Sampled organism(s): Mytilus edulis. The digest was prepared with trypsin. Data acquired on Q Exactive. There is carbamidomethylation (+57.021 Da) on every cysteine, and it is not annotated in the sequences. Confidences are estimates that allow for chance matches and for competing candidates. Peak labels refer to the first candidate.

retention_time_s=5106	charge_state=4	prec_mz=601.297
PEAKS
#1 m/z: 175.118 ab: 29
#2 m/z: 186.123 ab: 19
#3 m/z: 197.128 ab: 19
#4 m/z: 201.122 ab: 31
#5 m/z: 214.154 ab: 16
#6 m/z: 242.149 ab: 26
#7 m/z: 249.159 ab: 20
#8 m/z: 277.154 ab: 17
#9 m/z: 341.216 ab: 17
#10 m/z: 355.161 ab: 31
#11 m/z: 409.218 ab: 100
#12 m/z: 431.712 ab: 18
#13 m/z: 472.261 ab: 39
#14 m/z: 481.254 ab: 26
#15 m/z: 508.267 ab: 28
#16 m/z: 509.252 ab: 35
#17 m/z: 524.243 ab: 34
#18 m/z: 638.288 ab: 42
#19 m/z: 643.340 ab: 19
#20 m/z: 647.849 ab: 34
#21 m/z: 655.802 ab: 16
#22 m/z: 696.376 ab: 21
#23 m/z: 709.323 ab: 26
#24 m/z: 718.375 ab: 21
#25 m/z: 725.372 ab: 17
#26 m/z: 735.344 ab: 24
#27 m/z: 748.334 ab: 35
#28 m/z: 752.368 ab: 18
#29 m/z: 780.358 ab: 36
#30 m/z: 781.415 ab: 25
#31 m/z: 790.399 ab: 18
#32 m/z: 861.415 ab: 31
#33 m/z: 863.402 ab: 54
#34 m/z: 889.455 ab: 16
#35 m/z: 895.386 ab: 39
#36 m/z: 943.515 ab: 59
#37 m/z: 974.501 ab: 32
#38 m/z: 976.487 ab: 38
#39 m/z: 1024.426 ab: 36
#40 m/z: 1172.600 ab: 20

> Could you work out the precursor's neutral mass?
The value is 2401.159 Da, the product of (m/z − 1.00728) and 4.

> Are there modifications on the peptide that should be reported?
Affirmative: deamidation on N18.

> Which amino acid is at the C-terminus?
R, that is, arginine.

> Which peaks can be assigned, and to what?
  175.118 y1 +R
  409.218 y3 +YA
  524.243 y4 +N(deam)
  638.288 y5 +N
  709.323 y6 +A
  355.161 y6 2+
  780.358 y7 +A
  895.386 y8 +D
  1024.426 y9 +E
  655.802 y12 2+ +TGK
  242.149 b2 +QL
  752.368 b6
  508.267 b4-H2O
  509.252 b4-NH3
  735.344 b6-NH3
  863.402 b7-NH3
  431.712 b7-H2O 2+
  976.487 b8-NH3
  214.154 a2
  186.123 internal GK
  201.122 internal VT
  341.216 internal QLV

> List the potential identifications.
1. QLFHPEQLVTGKEDAANN(deam)YAR (confidence 98%)

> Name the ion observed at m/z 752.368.
m/z 752.368 is due to b6, that is, the first 6 residues (QLFHPE), charge 1+.

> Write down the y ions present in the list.
y1, y3, y4, y5, y6, y7, y8, y9 and y12.

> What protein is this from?
Tubulin alpha chain (MEDL_40652, A0A8S3TAK1), residues 85 to 105; number of other genes with the same peptide: 4.